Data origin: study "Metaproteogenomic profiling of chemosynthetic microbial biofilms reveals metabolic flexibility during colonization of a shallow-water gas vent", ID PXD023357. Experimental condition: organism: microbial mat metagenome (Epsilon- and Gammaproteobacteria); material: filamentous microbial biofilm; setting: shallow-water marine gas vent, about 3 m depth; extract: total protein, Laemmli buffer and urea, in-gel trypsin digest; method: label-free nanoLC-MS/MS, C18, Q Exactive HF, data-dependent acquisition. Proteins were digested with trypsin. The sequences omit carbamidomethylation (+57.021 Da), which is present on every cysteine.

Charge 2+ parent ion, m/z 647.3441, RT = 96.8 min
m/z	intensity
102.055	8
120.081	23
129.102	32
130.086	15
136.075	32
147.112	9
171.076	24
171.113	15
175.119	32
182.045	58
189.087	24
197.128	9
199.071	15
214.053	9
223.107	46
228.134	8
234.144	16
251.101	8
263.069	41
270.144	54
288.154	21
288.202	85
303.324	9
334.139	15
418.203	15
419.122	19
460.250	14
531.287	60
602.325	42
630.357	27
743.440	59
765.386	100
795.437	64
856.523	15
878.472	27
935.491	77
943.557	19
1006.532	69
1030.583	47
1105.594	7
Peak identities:
y(1) +R 175.12
y(2) +L 288.20
y(4) +GD 460.25
y(5) +A 531.29
y(6) +A 602.33
y(7) +Y 765.39
y(8) +L 878.47
y(9) +G 935.49
y(10) +A 1006.53
y(11) +V 1105.59
b(2) +TS 189.09
b(3) +V 288.15
b(2)-H2O 171.08
b(3)-H2O 270.14
int(VA) 171.11
int(VAG) 228.13
Imm-Y 136.08
Top candidate: TSVAGLYAAGDLR
Certainty: 99%
Formula: C56H92N16O19; Monoisotopic mass: 1292.6725 Da; Precursor error: +0.9 ppm; Bonds covered: 10 of 12; Order taken from the database: T1-S2, G10-D11